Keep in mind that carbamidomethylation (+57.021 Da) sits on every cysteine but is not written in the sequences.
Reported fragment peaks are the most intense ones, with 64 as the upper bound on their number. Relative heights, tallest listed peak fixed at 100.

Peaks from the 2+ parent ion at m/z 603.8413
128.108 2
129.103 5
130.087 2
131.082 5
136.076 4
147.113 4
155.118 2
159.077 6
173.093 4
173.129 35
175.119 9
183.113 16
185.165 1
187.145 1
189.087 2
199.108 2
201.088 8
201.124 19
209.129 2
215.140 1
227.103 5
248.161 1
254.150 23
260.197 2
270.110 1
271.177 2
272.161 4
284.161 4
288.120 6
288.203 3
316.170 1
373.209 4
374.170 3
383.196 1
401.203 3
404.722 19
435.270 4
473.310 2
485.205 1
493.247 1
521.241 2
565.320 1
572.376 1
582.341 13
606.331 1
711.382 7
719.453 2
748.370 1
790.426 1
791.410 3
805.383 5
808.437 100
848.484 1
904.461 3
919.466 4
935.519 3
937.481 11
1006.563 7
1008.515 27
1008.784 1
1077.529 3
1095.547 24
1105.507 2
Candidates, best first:
* TVASEFVNVLK, near certain, 99%
Modified residues: none
Elemental formula: C55H91N13O17
Calculated mass: 1205.6656 Da
Intensity explained: 30%
Backbone bonds with an ion: 8 of 10
Observed mass: 1205.668 Da
Annotated peaks:
  129.103 y1-H2O
  130.087 y1-NH3
  147.113 y1
  173.129 a2
  183.113 b2-H2O
  201.124 b2
  254.150 b3-H2O
  260.197 y2
  270.110 internal ASE-H2O
  272.161 b3
  288.120 internal ASE
  473.310 y4
  572.376 y5
  719.453 y6
  848.484 y7
  935.519 y8
  1006.563 y9
Probable co-eluting peptide: LSAEPEFFIR/2 at m/z 604.82, with y1 175.119, y2 288.203, b4 401.203, y3 435.270, y4 582.341, y5 711.382, y6 808.437, y7 937.481, y8 1008.515, y9 1095.547

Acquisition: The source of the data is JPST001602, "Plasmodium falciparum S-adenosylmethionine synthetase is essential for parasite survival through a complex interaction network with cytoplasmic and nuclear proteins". Sample conditions: organism: Plasmodium falciparum; strain: NF54; extract: streptavidin pull-down of biotinylated proteins; method: nanoLC-MS/MS Orbitrap Exploris 480 DDA positive mode. For digestion, trypsin was used. Precursors were fragmented using HCD.